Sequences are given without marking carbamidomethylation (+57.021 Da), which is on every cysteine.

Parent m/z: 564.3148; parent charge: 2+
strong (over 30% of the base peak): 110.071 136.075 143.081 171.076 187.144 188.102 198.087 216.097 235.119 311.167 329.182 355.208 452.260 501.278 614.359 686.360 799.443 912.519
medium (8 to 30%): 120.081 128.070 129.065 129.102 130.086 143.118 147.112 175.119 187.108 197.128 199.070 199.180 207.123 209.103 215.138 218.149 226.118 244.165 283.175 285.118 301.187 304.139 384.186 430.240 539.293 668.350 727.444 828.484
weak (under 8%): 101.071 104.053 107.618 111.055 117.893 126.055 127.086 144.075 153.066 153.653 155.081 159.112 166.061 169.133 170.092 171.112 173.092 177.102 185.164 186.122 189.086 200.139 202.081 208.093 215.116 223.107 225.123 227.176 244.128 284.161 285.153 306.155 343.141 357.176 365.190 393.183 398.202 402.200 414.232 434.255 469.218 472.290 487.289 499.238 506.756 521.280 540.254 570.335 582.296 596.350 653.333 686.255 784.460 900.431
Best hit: NTLLFSPHAK (99%)
Mods: none | Molecular formula: C52H82N14O14 | Mass error: +1.4 ppm | Intensity explained: 62% | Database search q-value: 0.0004 | Order taken from the database: N1-T2
Fragment annotation: 110.071 H immonium, 120.081 F immonium, 129.102 y1-H2O, 130.086 y1-NH3, 147.112 y1, 187.144 internal-TL-CO, 188.102 a2, 197.128 internal-TL-H2O, 198.087 b2-H2O, 199.070 b2-NH3, 199.180 internal-LL-CO, 200.139 y2-H2O, 207.123 internal-PH-CO, 209.103 internal-HA, 215.138 internal-TL, 216.097 b2, 218.149 y2, 227.176 internal-LL, 235.119 internal-PH, 301.187 a3, 306.155 internal-PHA, 311.167 b3-H2O, 329.182 b3, 355.208 y3, 452.260 y4, 469.218 internal-FSPH, 521.280 y5-H2O, 539.293 y5, 668.350 y6-H2O, 686.360 y6, 799.443 y7, 912.519 y8

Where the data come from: Sample from Saccharomycopsis capsularis. Recorded for this sample: strain: CBS5638; material: cells; time: 3 days (vegetative growth); medium: YPD agar. The digesting enzyme was trypsin. The peptides were measured on Q Exactive. Fragment m/z values are singly charged equivalents where a charge could be assigned, and as recorded otherwise.